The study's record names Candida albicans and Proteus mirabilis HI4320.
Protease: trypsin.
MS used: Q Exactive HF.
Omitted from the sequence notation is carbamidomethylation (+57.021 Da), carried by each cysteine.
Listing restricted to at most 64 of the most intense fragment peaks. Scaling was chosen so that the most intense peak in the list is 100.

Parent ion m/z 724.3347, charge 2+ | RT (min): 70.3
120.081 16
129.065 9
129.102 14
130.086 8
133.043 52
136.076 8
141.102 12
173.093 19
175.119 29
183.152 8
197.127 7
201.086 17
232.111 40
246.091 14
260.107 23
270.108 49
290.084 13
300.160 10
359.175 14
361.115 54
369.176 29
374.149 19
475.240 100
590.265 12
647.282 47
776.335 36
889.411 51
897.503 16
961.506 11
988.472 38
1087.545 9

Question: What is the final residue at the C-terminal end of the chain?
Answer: R (arginine).

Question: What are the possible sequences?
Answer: {"AECVVIEGN(deam)GGWR": "99%"}

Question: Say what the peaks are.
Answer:
y4 475.240
b3 361.115
immonium C(cam) 133.043
y8 889.411
y6 647.282
int CV-CO 232.111
y9 988.472
y7 776.335
y1 175.119
int CV 260.107
a2 173.093
b2 201.086
int CVV 359.175
y5 590.265
y10 1087.545

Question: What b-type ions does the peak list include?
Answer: b2 and b3.

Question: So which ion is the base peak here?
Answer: m/z 475.240 is identified as y4, representing the last 4 residues (GGWR), charge 1+.